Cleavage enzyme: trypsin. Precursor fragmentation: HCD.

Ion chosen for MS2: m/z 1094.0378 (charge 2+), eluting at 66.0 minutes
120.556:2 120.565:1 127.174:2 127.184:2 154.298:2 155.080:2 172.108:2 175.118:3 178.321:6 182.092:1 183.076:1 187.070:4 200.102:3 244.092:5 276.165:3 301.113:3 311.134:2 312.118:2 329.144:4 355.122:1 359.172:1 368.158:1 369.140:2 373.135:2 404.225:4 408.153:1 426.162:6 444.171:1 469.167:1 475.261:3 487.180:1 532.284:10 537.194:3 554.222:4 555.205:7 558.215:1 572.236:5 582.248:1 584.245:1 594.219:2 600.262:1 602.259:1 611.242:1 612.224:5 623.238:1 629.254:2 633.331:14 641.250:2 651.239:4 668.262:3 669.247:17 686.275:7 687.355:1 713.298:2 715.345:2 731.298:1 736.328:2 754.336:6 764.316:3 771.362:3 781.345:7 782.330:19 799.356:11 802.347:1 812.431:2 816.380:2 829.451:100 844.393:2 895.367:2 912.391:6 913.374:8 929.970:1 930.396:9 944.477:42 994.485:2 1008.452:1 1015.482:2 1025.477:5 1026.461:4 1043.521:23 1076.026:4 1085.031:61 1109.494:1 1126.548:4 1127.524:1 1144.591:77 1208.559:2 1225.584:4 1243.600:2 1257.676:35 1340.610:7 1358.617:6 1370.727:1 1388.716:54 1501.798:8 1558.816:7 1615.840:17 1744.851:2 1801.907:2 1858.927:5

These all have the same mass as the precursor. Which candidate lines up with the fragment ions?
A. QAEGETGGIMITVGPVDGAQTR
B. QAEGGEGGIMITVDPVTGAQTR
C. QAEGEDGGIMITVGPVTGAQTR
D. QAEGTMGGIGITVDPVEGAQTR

Answer: B
b and y ions with a match: 11 for A, 27 for B, 14 for C and 12 for D.

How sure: 0.99
Fragment assignments: y(1) 175.118; y(2) 276.165; y(3) 404.225; y(4) 475.261; y(5) 532.284; y(6) 633.331; y(8) 829.451; y(9) 944.477; y(11) 1144.591; y(12) 1257.676; y(13) 1388.716; y(14) 1501.798; y(15) 1558.816; y(16) 1615.840; y(18) 1801.907; y(19) 1858.927; y(19) 2+ 929.970; y(20) 2+ 994.485; b(2) 200.102; b(3) 329.144; b(6) 572.236; b(7) 629.254; b(8) 686.275; b(9) 799.356; b(10) 930.396; b(13) 1243.600; b(14) 1358.617; y(8)-NH3 812.431; b(2)-H2O 182.092; b(2)-NH3 183.076; b(3)-H2O 311.134; b(3)-NH3 312.118; b(4)-H2O 368.158; b(4)-NH3 369.140; b(5)-NH3 426.162; b(6)-H2O 554.222; b(6)-NH3 555.205; b(7)-H2O 611.242; b(7)-NH3 612.224; b(8)-H2O 668.262; b(8)-NH3 669.247; b(9)-H2O 781.345; b(9)-NH3 782.330; b(10)-H2O 912.391; b(10)-NH3 913.374; b(11)-H2O 1025.477; b(11)-NH3 1026.461; b(13)-H2O 1225.584; b(14)-H2O 1340.610; a(2) 172.108; a(9) 771.362; prec-H2O 2+ 1085.031; EG internal 187.070; EGG internal 244.092; GGEG internal 301.113; GGIM internal 359.172; EGGE internal 373.135